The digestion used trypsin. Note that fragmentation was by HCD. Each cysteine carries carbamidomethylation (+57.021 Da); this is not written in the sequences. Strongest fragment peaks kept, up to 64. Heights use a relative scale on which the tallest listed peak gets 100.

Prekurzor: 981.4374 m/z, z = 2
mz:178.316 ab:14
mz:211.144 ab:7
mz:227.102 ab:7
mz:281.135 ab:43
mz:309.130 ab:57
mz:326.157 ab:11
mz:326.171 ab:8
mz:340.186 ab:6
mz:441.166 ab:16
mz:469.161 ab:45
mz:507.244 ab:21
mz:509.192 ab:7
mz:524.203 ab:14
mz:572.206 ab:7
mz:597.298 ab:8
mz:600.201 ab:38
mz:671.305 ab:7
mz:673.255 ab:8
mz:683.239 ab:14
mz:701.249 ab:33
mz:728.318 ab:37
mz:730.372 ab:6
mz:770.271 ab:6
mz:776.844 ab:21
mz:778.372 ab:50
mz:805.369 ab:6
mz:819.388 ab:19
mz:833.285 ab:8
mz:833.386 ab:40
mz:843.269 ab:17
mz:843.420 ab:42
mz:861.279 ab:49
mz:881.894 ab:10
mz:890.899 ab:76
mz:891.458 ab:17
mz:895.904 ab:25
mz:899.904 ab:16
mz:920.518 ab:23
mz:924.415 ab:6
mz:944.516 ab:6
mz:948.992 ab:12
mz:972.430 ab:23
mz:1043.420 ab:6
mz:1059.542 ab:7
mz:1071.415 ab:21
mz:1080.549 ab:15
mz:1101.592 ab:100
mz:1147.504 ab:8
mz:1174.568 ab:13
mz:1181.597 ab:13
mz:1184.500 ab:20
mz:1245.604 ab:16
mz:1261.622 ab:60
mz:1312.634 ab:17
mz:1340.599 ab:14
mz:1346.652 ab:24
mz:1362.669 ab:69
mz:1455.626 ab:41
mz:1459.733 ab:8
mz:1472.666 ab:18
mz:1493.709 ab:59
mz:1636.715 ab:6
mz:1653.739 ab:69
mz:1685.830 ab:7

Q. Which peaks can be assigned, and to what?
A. y4 = 507.24; y6 +RD = 778.37; y7 +I = 891.46; y9 +PI = 1101.59; y10 +C = 1261.62; y11 +T = 1362.67; y12 +M = 1493.71; y13 +C = 1653.74; y14 2+ +H = 895.90; y15 2+ +G = 924.42; b4 = 309.13; b5 +C = 469.16; b6 +M = 600.20; b7 +T = 701.25; b8 +C = 861.28; b10 +PI = 1071.42; b11 +I = 1184.50; b12 +R = 1340.60; b13 +D = 1455.63; b13 2+ = 728.32; b14 2+ +P = 776.84; b15 2+ +I = 833.39; b16 2+ +D = 890.90; y13-NH3 = 1636.72; b7-H2O = 683.24; b8-H2O = 843.27; b16-H2O 2+ = 881.89; a4 = 281.14; a5 = 441.17; a6 = 572.21; a7 = 673.26; a8 = 833.29; a10 = 1043.42; parent-H2O 2+ = 972.43; int. PI = 211.14; int. DPI = 326.17

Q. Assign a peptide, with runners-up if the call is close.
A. GGGHCMTCPIIRDPIDY (confidence 99%)

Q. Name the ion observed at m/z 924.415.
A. m/z 924.415 is labelled y15 2+, which refers to the last 15 residues (GHCMTCPIIRDPIDY), charge 2+.